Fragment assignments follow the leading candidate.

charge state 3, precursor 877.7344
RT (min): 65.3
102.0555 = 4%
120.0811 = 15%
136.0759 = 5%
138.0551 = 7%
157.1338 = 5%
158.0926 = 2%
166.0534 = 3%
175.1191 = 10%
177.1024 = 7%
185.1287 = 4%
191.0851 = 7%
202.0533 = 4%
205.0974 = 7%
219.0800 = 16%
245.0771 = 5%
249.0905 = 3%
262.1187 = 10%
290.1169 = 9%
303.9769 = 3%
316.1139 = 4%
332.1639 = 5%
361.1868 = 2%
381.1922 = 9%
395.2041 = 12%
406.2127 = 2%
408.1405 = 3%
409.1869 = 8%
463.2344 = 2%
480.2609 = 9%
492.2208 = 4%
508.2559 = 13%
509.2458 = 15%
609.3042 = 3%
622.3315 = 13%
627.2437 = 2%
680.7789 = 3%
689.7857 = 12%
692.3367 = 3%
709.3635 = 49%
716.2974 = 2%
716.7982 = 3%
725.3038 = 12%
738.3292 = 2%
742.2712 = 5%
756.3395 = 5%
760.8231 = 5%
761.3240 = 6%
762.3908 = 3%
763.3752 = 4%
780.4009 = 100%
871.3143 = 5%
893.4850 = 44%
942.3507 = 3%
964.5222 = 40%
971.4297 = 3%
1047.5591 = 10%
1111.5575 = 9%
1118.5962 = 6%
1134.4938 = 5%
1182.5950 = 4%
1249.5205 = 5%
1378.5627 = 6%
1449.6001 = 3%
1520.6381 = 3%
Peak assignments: 102.0555 -> imm(E); 120.0811 -> imm(F); 136.0759 -> imm(Y); 157.1338 -> int(AI-CO); 158.0926 -> y1-NH3+; 175.1191 -> y1+; 177.1024 -> a2+; 185.1287 -> int(AI); 191.0851 -> int(AM[Oxidation]-CO); 205.0974 -> b2+; 219.0800 -> int(AM[Oxidation]); 245.0771 -> int(DE); 249.0905 -> int(TM[Oxidation]); 262.1187 -> b3+; 290.1169 -> int(AAM[Oxidation]); 316.1139 -> int(DEA); 332.1639 -> int(M[Oxidation]AI); 381.1922 -> a4+; 395.2041 -> y3+; 408.1405 -> int(YDE); 409.1869 -> b4+; 480.2609 -> a5+; 492.2208 -> y4-NH3+; 508.2559 -> b5+; 509.2458 -> y4+; 609.3042 -> b6+; 622.3315 -> y5+; 692.3367 -> y6-NH3+; 709.3635 -> y6+; 738.3292 -> b7-H2O+; 756.3395 -> b7+; 762.3908 -> y7-H2O+; 763.3752 -> y7-NH3+; 780.4009 -> y7+; 893.4850 -> y8+; 964.5222 -> y9+; 971.4297 -> b9+; 1047.5591 -> y10-CH4SO+; 1111.5575 -> y10+; 1118.5962 -> y11-CH4SO+; 1134.4938 -> b10+; 1182.5950 -> y11+; 1249.5205 -> b11+; 1378.5627 -> b12+; 1449.6001 -> b13+; 1520.6381 -> b14+
Candidates:
- GFGFVTM[Oxidation]TNYDEAAM[Oxidation]AIASLNGYR - very high
PTMs: oxidation on M7 and oxidation on M15
Calculated monoisotopic mass: 2630.1781 Da
Error: +1.2 ppm
Matched intensity: 86%
Bond coverage: 20 of 23
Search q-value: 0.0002
Observed mass: 2630.181 Da

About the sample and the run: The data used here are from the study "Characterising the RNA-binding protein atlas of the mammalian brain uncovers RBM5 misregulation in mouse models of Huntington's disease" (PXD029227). Derived from Mus musculus. Sample conditions: material: brain hemisphere dissociated cells; genotype: wild type (R6/2 littermate); treatment: UV cross-linked (254 nm); extract: oligo(dT) pull-down of RNA-bound peptides; method: Q Exactive HF, C18 nanoLC, DDA. The protease here was trypsin. Fragmentation method: HCD.